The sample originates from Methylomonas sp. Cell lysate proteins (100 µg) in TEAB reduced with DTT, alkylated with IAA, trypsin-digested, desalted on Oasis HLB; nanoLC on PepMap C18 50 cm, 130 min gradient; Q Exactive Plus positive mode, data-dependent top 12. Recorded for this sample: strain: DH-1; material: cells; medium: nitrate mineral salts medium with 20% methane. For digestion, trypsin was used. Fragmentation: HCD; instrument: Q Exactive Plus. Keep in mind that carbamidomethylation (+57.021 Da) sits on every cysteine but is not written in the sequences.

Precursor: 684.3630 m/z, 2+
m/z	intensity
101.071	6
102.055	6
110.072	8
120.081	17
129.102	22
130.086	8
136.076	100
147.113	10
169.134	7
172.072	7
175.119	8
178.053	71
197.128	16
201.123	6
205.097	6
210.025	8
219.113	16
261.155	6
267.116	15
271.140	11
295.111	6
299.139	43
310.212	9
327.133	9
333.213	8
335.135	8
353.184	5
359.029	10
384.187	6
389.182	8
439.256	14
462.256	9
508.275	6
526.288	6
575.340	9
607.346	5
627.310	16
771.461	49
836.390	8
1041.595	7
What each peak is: 102.06 imm(E) | 129.10 y1-H2O | 130.09 y1-NH3 | 136.08 imm(Y) | 147.11 y1 | 169.13 int. VP-CO | 172.07 int. NG | 197.13 int. VP | 271.14 int. NGV | 299.14 a2 | 310.21 int. PVI | 327.13 b2 | 333.21 y3 | 335.14 int. YNG | 439.26 int. PVIE | 462.26 y4 | 526.29 int. PVIES | 575.34 y5 | 771.46 y7 | 1041.60 y10
Possible peptides: {"YYNGVPVIESVK": "99%"}
PTMs: none; Elemental formula: C64H98N14O19; Monoisotopic mass: 1366.7133 Da; Intensity explained: 60%; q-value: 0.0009; Observed mass: 1366.711 Da; Order taken from the database: N3-V5, P6-V7, S10-V11